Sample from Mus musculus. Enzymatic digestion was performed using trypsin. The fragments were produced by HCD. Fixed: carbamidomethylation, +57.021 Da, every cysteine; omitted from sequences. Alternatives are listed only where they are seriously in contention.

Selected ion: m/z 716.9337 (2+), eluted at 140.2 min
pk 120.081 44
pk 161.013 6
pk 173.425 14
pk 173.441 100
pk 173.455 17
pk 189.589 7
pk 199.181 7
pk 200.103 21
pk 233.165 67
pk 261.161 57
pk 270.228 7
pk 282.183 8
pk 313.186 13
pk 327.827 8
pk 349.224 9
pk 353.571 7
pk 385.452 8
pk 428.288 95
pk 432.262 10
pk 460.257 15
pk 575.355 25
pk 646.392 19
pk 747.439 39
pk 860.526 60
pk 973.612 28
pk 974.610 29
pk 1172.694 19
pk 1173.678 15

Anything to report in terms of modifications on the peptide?
No reportable modification.

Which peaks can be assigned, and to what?
  428.288 y(4)
  575.355 y(5)
  646.392 y(6)
  747.439 y(7)
  860.526 y(8)
  973.612 y(9)
  1172.694 y(11)
  261.161 b(2)
  460.257 b(4)
  1173.678 b(11)
  233.165 a(2)
  432.262 a(4)
  200.103 int. AQ
  282.183 int. PAL
  313.186 int. LAQ
  120.081 F immonium
  974.610 y(9) M+1

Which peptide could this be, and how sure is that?
FLAQILTAFPALK, probability 0.99

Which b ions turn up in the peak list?
b2, b4 and b11.

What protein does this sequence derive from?
Gem (Nuclear organelle) associated protein 4 (Gemin4, Q6P6L6), residues 577 to 589.

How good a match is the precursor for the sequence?
Calculation gives m/z 716.9318, hence an error of +2.7 ppm.

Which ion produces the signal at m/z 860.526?
m/z 860.526 is assigned as y(8), that is, the last 8 residues (LTAFPALK), charge 1+.